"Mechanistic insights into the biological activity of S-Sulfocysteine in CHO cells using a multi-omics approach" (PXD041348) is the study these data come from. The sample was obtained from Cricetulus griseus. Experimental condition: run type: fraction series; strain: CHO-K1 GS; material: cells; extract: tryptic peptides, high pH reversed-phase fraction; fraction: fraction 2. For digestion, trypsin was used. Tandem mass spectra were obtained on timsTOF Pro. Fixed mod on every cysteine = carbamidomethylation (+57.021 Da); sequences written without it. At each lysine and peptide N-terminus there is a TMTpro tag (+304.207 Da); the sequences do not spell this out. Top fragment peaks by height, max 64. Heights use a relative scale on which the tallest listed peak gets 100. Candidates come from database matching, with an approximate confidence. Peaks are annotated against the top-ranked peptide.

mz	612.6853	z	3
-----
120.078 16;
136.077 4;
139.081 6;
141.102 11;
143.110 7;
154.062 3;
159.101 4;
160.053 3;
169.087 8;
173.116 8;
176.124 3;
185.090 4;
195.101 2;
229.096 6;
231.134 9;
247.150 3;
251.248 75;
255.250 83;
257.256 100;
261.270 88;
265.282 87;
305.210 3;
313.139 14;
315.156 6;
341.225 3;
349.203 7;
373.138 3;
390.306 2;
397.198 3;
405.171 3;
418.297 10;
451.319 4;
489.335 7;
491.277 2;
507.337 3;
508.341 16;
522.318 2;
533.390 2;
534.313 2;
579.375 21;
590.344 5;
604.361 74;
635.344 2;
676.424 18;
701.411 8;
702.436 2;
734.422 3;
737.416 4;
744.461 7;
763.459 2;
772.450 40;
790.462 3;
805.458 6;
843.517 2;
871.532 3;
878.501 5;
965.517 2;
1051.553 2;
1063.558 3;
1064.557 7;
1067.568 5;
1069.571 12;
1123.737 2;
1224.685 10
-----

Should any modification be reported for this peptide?
No, none to report.

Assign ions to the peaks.
390.306 a1
418.297 b1
451.319 y1
489.335 b2
508.341 y2
579.375 y3
604.361 b3
676.424 y4
701.411 b4
763.459 y5
772.450 b5
878.501 y6
965.517 y7

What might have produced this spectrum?
LADPAVSDSPAGK
Posterior probability: 99%

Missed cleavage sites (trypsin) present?
None.

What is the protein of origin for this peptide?
Fibroblast growth factor receptor 4 (I79_003906, G3H181), residues 164 to 176 (shared; other genes: 2).